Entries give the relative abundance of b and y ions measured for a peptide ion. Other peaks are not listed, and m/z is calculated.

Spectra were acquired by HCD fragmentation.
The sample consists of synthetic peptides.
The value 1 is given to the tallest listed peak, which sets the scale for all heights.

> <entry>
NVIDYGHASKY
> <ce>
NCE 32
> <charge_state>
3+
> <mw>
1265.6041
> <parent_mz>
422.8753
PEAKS
182.081[1.00] <y1>
199.108[0.02] <y3^2>
214.119[0.39] <b2>
310.176[0.33] <y2>
327.203[0.02] <b3>
397.208[0.23] <y3>
413.198[0.71] <y7^2>
468.245[0.52] <y4>
470.712[0.94] <y8^2>
527.254[0.21] <y9^2>
605.293[0.24] <b5>
662.314[0.54] <b6>
825.389[0.30] <y7>
940.416[0.38] <y8>

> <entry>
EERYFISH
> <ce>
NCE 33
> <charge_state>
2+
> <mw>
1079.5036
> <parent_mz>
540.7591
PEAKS
156.077[1.00] <y1>
243.109[0.43] <y2>
356.193[0.04] <y3>
411.716[0.02] <y6^2>
415.194[0.06] <b3>
476.238[0.09] <y7^2>
503.261[0.02] <y4>
578.257[0.05] <b4>
666.325[0.01] <y5>
725.325[0.28] <b5>
822.426[0.02] <y6>
838.409[0.29] <b6>
925.441[0.34] <b7>

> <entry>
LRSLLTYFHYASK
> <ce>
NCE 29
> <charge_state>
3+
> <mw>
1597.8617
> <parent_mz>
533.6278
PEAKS
147.113[0.28] <y1>
234.145[0.26] <y2>
292.200[0.08] <b5^2>
303.156[0.60] <y5^2>
305.182[0.29] <y3>
342.724[0.14] <b6^2>
376.690[0.47] <y6^2>
458.222[0.26] <y7^2>
468.245[1.00] <y4>
470.309[0.68] <b4>
508.745[0.11] <y8^2>
566.319[0.75] <b9^2>
583.393[0.72] <b5>
605.304[0.99] <y5>
647.851[0.59] <b10^2>
683.369[0.52] <b11^2>
684.440[0.92] <b6>
726.885[0.42] <b12^2>
752.373[0.91] <y6>
847.504[0.70] <b7>
915.436[0.38] <y7>
994.572[0.71] <b8>
1016.484[0.22] <y8>

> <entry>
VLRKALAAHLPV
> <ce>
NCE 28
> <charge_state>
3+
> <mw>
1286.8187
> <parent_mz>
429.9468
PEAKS
215.139[1.00] <y2>
284.700[0.03] <b5^2>
328.223[0.03] <y3>
341.242[0.03] <b6^2>
369.261[0.01] <b3>
480.809[0.88] <b9^2>
497.356[0.02] <b4>
536.319[0.01] <y5>
537.351[0.98] <b10^2>
568.393[0.02] <b5>
594.882[0.03] <y11^2>
607.356[0.02] <y6>
752.514[0.01] <b7>
823.551[0.03] <b8>
960.610[0.01] <b9>

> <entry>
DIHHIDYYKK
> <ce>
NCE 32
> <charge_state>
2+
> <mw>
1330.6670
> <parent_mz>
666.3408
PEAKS
147.113[0.45] <y1>
229.118[0.02] <b2>
275.208[0.34] <y2>
366.177[1.00] <b3>
438.271[0.11] <y3>
447.709[0.04] <b7^2>
483.756[0.22] <y7^2>
503.236[0.54] <b4>
529.241[0.10] <b8^2>
552.285[0.96] <y8^2>
593.288[0.04] <b9^2>
601.334[0.32] <y4>
608.827[0.21] <y9^2>
616.320[0.26] <b5>
716.361[0.26] <y5>
731.347[0.41] <b6>
829.445[0.35] <y6>
894.410[0.37] <b7>
966.504[0.84] <y7>
1057.474[0.39] <b8>
1103.563[0.13] <y8>
1185.569[0.13] <b9>

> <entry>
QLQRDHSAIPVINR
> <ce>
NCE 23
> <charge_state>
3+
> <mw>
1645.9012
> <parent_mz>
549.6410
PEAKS
175.119[0.02] <y1>
242.150[0.02] <b2>
299.687[0.30] <y5^2>
356.229[0.03] <y6^2>
389.701[0.07] <b6^2>
402.246[0.03] <y3>
433.217[0.14] <b7^2>
468.736[0.51] <b8^2>
501.314[0.02] <y4>
503.793[0.02] <y9^2>
525.278[0.77] <b9^2>
598.367[1.00] <y5>
623.339[0.01] <b11^2>
639.357[0.02] <y11^2>
641.337[0.02] <b5>
703.387[0.06] <y12^2>
711.451[0.08] <y6>
759.929[0.01] <y13^2>
778.395[0.03] <b6>
782.488[0.06] <y7>
869.520[0.05] <y8>
936.465[0.02] <b8>
1049.549[0.08] <b9>

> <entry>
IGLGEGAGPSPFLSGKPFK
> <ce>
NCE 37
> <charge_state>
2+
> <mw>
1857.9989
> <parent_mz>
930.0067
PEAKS
147.113[0.20] <y1>
171.113[0.34] <b2>
284.197[0.04] <b3>
294.181[0.28] <y2>
341.218[0.07] <b4>
391.234[1.00] <y3>
470.261[0.02] <b5>
510.797[0.10] <y9^2>
519.329[0.12] <y4>
527.282[0.03] <b6>
554.313[0.04] <y10^2>
576.350[0.20] <y5>
602.840[0.02] <y11^2>
631.351[0.23] <y12^2>
655.341[0.02] <b8>
663.382[0.37] <y6>
695.380[0.02] <y14^2>
776.466[0.18] <y7>
923.535[0.05] <y8>
1020.588[0.38] <y9>
1107.620[0.07] <y10>
1204.672[0.21] <y11>
1261.694[0.33] <y12>
1332.731[0.05] <y13>
1389.753[0.14] <y14>
1518.795[0.03] <y15>
1575.817[0.04] <y16>

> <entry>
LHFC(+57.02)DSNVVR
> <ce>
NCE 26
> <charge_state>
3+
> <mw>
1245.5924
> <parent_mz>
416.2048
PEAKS
175.119[0.41] <y1>
187.132[0.05] <y3^2>
244.153[0.02] <y4^2>
251.150[0.41] <b2>
274.187[1.00] <y2>
279.628[0.04] <b4^2>
287.669[0.01] <y5^2>
337.142[0.07] <b5^2>
373.256[0.77] <y3>
380.658[0.10] <b6^2>
398.219[0.30] <b3>
437.679[0.02] <b7^2>
487.213[0.02] <b8^2>
487.299[0.68] <y4>
558.249[0.23] <b4>
574.331[0.13] <y5>
673.276[0.36] <b5>
689.358[0.03] <y6>
760.308[0.11] <b6>
874.351[0.21] <b7>

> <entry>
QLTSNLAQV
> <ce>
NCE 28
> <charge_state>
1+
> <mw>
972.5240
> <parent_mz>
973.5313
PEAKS
242.150[0.38] <b2>
246.145[0.44] <y2>
544.273[0.53] <b5>
657.357[0.62] <b6>
728.394[1.00] <b7>
856.452[0.62] <b8>

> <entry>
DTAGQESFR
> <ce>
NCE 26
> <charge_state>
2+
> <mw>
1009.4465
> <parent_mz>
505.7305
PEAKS
175.119[0.09] <y1>
217.082[0.32] <b2>
288.119[0.04] <b3>
322.187[0.05] <y2>
333.664[0.05] <y5^2>
345.140[0.08] <b4>
362.175[0.05] <y6^2>
397.693[0.19] <y7^2>
409.219[0.15] <y3>
448.217[0.07] <y8^2>
473.199[0.03] <b5>
538.262[0.33] <y4>
666.321[0.19] <y5>
723.342[1.00] <y6>
794.379[0.94] <y7>

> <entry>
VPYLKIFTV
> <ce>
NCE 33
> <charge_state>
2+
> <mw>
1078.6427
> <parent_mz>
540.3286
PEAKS
118.086[0.11] <y1>
197.128[0.15] <b2>
219.134[0.26] <y2>
360.192[0.04] <b3>
366.202[0.03] <y3>
473.276[0.05] <b4>
479.286[0.02] <y4>
481.789[0.12] <b8^2>
490.794[1.00] <y8^2>
601.371[0.03] <b5>
607.381[0.18] <y5>
714.455[0.04] <b6>
720.465[0.36] <y6>
861.523[0.04] <b7>
883.529[0.30] <y7>
962.571[0.03] <b8>
980.582[0.11] <y8>

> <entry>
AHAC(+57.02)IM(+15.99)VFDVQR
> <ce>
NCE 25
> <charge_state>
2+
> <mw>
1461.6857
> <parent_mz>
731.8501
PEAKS
175.119[0.09] <y1>
209.103[1.00] <b2>
280.140[0.40] <b3>
303.178[0.03] <y2>
402.246[0.22] <y3>
440.171[0.14] <b4>
517.273[0.08] <y4>
553.255[0.15] <b5>
627.802[0.02] <y10^2>
664.341[0.27] <y5>
696.332[0.42] <y11^2>
763.410[0.10] <y6>
799.359[0.10] <b7>
910.445[0.23] <y7>
946.427[0.04] <b8>
1023.529[0.16] <y8>
1061.454[0.11] <b9>
1160.523[0.03] <b10>
1183.560[0.39] <y9>
1254.597[0.88] <y10>
1288.581[0.03] <b11>

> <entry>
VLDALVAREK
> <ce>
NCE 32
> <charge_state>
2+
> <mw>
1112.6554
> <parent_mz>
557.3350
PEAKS
147.113[0.18] <y1>
213.160[0.23] <b2>
328.187[0.24] <b3>
358.227[0.03] <y6^2>
393.745[0.06] <y7^2>
399.224[0.15] <b4>
432.257[0.04] <y3>
451.259[0.11] <y8^2>
503.294[0.25] <y4>
507.801[0.16] <y9^2>
512.308[0.05] <b5>
602.362[0.48] <y5>
715.446[0.33] <y6>
786.483[0.34] <y7>
838.515[0.01] <b8>
901.510[1.00] <y8>
967.557[0.09] <b9>
1014.594[0.12] <y9>

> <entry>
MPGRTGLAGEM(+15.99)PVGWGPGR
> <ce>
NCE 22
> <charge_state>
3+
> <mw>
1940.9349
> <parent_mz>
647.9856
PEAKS
329.193[0.04] <y3>
386.215[0.19] <y4>
413.222[0.38] <y8^2>
485.742[0.23] <b10^2>
486.740[0.19] <y9^2>
559.260[1.00] <b11^2>
572.294[0.12] <y5>
607.786[0.04] <b12^2>
615.290[0.04] <y12^2>
629.315[0.54] <y6>
657.321[0.35] <b13^2>
685.831[0.08] <b14^2>
713.376[0.04] <b7>
728.384[0.08] <y7>
778.871[0.12] <b15^2>
784.413[0.12] <b8>
807.382[0.04] <b16^2>
825.437[0.81] <y8>
841.435[0.04] <b9>
857.428[0.08] <y17^2>
905.954[0.27] <y18^2>
970.477[0.15] <b10>
972.472[0.04] <y9>
1117.513[0.19] <b11>